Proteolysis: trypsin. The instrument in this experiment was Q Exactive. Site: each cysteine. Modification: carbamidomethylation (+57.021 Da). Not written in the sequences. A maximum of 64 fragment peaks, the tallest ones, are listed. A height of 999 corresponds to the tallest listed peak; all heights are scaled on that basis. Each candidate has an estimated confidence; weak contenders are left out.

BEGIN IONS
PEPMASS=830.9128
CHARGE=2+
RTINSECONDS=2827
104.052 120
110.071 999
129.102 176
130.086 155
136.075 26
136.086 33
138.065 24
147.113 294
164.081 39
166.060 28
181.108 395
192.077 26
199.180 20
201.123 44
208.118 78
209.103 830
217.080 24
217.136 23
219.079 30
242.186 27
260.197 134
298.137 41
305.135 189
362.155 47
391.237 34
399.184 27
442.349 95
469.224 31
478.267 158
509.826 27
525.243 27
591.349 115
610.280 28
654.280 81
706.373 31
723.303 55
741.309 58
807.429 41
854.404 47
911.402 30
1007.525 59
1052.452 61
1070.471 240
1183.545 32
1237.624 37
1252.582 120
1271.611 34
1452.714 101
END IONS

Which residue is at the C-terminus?
It is lysine (K).

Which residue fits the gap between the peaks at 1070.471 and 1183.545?
The match is leucine or isoleucine (L/I): gap 113.074, residue mass 113.084.

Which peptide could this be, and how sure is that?
HANTTESITDISMIK - 0.99

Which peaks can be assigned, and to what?
- 147.113: y1
- 260.197: y2
- 391.237: y3
- 478.267: y4
- 591.349: y5
- 706.373: y6
- 807.429: y7
- 1007.525: y9
- 1237.624: y11
- 1452.714: y13
- 209.103: b2
- 525.243: b5
- 654.280: b6
- 741.309: b7
- 854.404: b8
- 1070.471: b10
- 1183.545: b11
- 129.102: y1-H2O
- 130.086: y1-NH3
- 242.186: y2-H2O
- 305.135: b3-H2O
- 723.303: b7-H2O
- 362.155: b7-H2O²⁺
- 469.224: b9-H2O²⁺
- 1052.452: b10-H2O
- 1252.582: b12-H2O
- 181.108: a2
- 201.123: int. SI
- 217.080: int. ES
- 219.079: int. SM
- 104.052: M immonium
- 110.071: H immonium

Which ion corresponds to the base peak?
m/z 110.071 is identified as H immonium, representing the immonium ion of histidine.

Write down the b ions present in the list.
b2, b5, b6, b7, b8, b10 and b11.

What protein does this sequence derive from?
Uncharacterized protein (HMPREF9195_00920, A0AA87NTH5, Treponema medium), residues 428 to 442.

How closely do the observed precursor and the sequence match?
m/z calculated: 830.9142. Resulting error: -1.6 ppm.